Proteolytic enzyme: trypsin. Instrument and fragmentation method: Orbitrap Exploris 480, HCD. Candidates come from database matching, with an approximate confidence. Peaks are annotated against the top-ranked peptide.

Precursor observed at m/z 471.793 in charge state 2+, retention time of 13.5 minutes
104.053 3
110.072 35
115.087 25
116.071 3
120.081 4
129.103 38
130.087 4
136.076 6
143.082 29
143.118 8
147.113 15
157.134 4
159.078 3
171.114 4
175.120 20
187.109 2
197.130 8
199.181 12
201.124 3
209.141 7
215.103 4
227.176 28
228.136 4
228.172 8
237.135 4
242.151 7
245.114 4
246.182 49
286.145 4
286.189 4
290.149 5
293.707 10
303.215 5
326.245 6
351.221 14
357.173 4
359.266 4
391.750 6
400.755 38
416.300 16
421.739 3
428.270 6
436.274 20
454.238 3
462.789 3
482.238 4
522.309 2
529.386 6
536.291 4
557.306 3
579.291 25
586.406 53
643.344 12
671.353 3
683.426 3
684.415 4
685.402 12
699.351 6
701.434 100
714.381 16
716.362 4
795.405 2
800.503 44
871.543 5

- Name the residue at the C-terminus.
  R, that is, arginine.

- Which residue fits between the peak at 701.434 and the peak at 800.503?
  Gap: 99.069 | Match: valine (V) | Residue mass: 99.068

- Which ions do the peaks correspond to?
  175.12  y1
303.22  y2
416.30  y3
529.39  y4
586.41  y5
293.71  y5²⁺
701.43  y6
351.22  y6²⁺
800.50  y7
400.76  y7²⁺
871.54  y8
436.27  y8²⁺
143.08  b2
242.15  b3
286.19  y2-NH3
683.43  y6-H2O
391.75  y7-H2O²⁺
115.09  a2
462.79  p-H2O²⁺
143.12  internal AV-CO
171.11  internal AV
187.11  internal VD-CO
199.18  internal II-CO
215.10  internal VD
227.18  internal II

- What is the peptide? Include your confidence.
  AAVDGIIKR
Confidence in the match: 99%
Next best: none in contention

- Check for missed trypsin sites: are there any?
  Cleavage did not occur after K8; the total is 1.

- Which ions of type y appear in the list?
  y1, y2, y3, y4, y5, y6, y7 and y8.

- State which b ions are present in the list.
  b2 and b3.